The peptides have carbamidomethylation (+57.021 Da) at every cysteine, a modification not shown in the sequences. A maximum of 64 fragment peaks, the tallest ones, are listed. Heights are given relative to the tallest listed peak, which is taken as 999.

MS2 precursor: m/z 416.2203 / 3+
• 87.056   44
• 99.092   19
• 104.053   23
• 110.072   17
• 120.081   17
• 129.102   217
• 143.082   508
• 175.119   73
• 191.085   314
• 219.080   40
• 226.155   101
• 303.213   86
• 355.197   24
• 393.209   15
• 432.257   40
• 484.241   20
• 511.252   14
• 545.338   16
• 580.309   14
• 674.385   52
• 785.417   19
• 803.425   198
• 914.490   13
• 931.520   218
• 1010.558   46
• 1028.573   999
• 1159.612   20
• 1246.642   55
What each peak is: y8+ 1028.573, a2+ 191.085, y7+ 931.520, y6+ 803.425, internal PK 226.155, y2+ 303.213, y1+ 175.119, prec+ 1246.642, y5+ 674.385, y8-H2O+ 1010.558, y3+ 432.257, b2+ 219.080, internal PKE 355.197, immonium M 104.053, internal PKEE 484.241, y9+ 1159.612, y6-H2O+ 785.417, y4+ 545.338, y6-H2O++ 393.209, y9++ 580.309, y7-NH3+ 914.490
Peptide: SMPKEEIEKR
Confidence: 0.99
Monoisotopic mass: 1245.6387 Da
Intensity explained: 74%
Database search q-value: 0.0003
Source protein: Rab GDP dissociation inhibitor (NEMVEDRAFT_v1g163393, A7RW44)
Location: 59-68
Protein's organism: Nematostella vectensis
Observed mass: 1245.639 Da
Order not shown by the fragments: none

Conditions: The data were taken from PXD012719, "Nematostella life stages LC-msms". The sample comes from Nematostella vectensis. The protein sample was treated with trypsin for digestion. What were the spectra measured on? Q Exactive. Fragment m/z values are singly charged equivalents where a charge could be assigned, and as recorded otherwise.